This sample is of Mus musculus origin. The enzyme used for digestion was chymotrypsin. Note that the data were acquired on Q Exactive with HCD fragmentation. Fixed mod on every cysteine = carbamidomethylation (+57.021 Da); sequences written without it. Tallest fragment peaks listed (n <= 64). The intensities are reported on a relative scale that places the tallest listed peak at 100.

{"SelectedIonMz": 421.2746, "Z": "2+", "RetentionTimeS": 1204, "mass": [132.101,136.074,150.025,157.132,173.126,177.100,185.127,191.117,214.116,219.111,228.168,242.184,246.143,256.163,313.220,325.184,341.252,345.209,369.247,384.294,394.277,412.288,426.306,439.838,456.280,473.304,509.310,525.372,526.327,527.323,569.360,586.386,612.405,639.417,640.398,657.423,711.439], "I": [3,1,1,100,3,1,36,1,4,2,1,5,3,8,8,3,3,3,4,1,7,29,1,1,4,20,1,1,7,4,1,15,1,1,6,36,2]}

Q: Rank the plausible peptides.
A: {"ALAIKVNL": "99%"}

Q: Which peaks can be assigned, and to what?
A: 132.101 y1; 157.132 a2; 185.127 b2; 214.116 VN internal; 228.168 a3; 242.184 IK internal; 246.143 y2; 256.163 b3; 313.220 AIK internal; 341.252 a4; 345.209 y3; 369.247 b4; 412.288 AIKV internal; 426.306 LAIK internal; 456.280 y4-NH3; 473.304 y4; 569.360 y5-NH3; 586.386 y5; 640.398 y6-NH3; 657.423 y6

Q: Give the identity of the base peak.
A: It is a2 at m/z 157.132: the first 2 residues (AL), charge 1+, minus CO.

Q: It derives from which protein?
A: ADAMTS-like protein 2 (Adamtsl2, Q7TSK7), residues 931 to 938.